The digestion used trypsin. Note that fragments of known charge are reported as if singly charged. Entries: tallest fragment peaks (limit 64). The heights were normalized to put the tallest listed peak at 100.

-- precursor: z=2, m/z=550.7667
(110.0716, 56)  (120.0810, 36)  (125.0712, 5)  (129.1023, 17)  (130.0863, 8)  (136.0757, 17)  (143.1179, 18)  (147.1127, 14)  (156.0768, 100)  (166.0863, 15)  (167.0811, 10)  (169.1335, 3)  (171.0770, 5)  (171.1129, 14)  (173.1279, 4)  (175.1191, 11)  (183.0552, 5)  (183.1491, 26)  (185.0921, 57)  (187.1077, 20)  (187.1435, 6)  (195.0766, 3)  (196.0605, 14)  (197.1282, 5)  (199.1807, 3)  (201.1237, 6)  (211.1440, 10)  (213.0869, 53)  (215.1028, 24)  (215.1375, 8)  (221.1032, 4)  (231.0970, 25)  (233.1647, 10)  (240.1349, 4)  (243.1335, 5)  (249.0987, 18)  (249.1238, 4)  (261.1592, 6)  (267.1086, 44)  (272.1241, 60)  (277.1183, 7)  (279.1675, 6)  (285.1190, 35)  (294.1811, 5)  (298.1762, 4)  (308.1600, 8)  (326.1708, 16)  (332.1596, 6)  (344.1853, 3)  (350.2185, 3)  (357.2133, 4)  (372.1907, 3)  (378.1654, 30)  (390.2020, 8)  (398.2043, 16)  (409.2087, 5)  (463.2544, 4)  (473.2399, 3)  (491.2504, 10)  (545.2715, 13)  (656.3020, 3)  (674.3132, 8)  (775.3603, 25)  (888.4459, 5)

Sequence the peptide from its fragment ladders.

Taking the precursor at m/z 550.7667 with its charge of 2+, we get a neutral mass of 1099.519 Da.

y series, reading in from the C-terminus, initial value water plus a proton (19.018):
y1 156.0768: +137.0590 = H
y2 285.1190: +129.0422 = E
y3 398.2043: +113.0853 = L/I
y4 545.2715: +147.0672 = F
y5 674.3132: +129.0417 = E
y6 775.3603: +101.0471 = T
y7 888.4459: +113.0856 = L/I
From the end of the y ladder to the whole peptide (MH+): 212.08 = perhaps D + P (order unknown)

b series | from N-terminus | start H+ (1.007):
b2 213.0869: +212.0796 = perhaps D + P (order unknown)
b3 326.1708: +113.0839 = L/I

The steps fix (212.0796 Da)LTEFLEH, where a mass stands for residues that they leave open. L = Leu or Ile.

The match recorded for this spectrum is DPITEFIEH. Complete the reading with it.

The gap of 212.0796 is DP, calculated 212.080.
Total: 1099.519 Da calculated, 1099.519 Da from the precursor.

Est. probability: 0.99
Peak labels:
| m/z | ion |
|---|---|
| 156.0768 | y1 |
| 285.1190 | y2 |
| 398.2043 | y3 |
| 545.2715 | y4 |
| 674.3132 | y5 |
| 775.3603 | y6 |
| 888.4459 | y7 |
| 213.0869 | b2 |
| 326.1708 | b3 |
| 267.1086 | y2-H2O |
| 656.3020 | y5-H2O |
| 195.0766 | b2-H2O |
| 308.1600 | b3-H2O |
| 409.2087 | b4-H2O |
| 185.0921 | a2 |
| 298.1762 | a3 |
| 183.1491 | int. PI-CO |
| 187.1435 | int. IT-CO |
| 197.1282 | int. IT-H2O |
| 211.1440 | int. PI |
| 215.1375 | int. IT |
| 231.0970 | int. TE |
| 233.1647 | int. FI-CO |
| 243.1335 | int. IE |
| 249.1238 | int. EF-CO |
| 261.1592 | int. FI |
| 277.1183 | int. EF |
| 372.1907 | int. EFI-H2O |
| 378.1654 | int. TEF |
| 390.2020 | int. EFI |
| 491.2504 | int. ITEF |
| 110.0716 | imm. H |
| 120.0810 | imm. F |